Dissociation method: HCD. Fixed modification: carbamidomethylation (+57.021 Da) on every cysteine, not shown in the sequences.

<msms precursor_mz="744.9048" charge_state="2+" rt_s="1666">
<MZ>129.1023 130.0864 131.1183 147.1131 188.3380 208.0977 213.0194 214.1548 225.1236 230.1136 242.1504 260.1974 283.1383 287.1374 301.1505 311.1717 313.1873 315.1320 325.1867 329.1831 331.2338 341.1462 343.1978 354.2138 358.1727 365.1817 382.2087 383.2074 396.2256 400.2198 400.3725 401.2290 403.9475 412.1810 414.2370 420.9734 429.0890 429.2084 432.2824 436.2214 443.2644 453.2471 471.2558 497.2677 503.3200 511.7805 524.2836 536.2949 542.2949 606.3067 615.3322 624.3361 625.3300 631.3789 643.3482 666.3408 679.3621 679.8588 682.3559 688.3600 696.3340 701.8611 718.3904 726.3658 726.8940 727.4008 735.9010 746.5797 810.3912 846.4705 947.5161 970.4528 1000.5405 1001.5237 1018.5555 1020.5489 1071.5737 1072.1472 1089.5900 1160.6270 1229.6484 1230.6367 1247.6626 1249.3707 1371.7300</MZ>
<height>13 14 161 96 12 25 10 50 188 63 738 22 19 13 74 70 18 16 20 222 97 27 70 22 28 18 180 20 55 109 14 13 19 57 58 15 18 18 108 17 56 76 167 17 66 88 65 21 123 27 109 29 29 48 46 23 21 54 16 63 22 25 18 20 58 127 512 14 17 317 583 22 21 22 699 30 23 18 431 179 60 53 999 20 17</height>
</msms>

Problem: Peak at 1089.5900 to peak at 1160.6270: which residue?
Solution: The spacing comes out at 71.0370. That corresponds to alanine (A), residue mass 71.0371.

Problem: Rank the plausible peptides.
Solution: LQSAAATTNQATALK
Probability: 99%
Lower-ranked matches: none

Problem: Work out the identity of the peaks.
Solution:
| m/z | ion |
|---|---|
| 129.1023 | y1-18 |
| 130.0864 | y1-17 |
| 147.1131 | y1 |
| 214.1548 | a2 |
| 225.1236 | b2-17 |
| 230.1136 | int(SAA) |
| 242.1504 | b2 |
| 260.1974 | y2 |
| 283.1383 | int(QAT-18) |
| 287.1374 | int(QSA) |
| 301.1505 | int(QAT) |
| 311.1717 | b3-18 |
| 329.1831 | b3 |
| 331.2338 | y3 |
| 358.1727 | int(QSAA) |
| 382.2087 | b4-18 |
| 400.2198 | b4 |
| 432.2824 | y4 |
| 443.2644 | a5 |
| 453.2471 | b5-18 |
| 471.2558 | b5 |
| 503.3200 | y5 |
| 524.2836 | b6-18 |
| 536.2949 | y11-18^2+ |
| 542.2949 | b6 |
| 615.3322 | y13-18^2+ |
| 624.3361 | y13^2+ |
| 625.3300 | b7-18 |
| 631.3789 | y6 |
| 643.3482 | b7 |
| 679.3621 | y14-18^2+ |
| 688.3600 | y14^2+ |
| 735.9010 | precursor-18^2+ |
| 846.4705 | y8 |
| 947.5161 | y9 |
| 1000.5405 | y10-18 |
| 1001.5237 | y10-17 |
| 1018.5555 | y10 |
| 1071.5737 | y11-18 |
| 1089.5900 | y11 |
| 1160.6270 | y12 |
| 1229.6484 | y13-18 |
| 1230.6367 | y13-17 |
| 1247.6626 | y13 |

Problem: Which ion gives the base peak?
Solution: m/z 1247.6626 is identified as y13, representing the last 13 residues (SAAATTNQATALK), charge 1+.

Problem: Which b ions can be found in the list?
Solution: b2, b3, b4, b5, b6 and b7.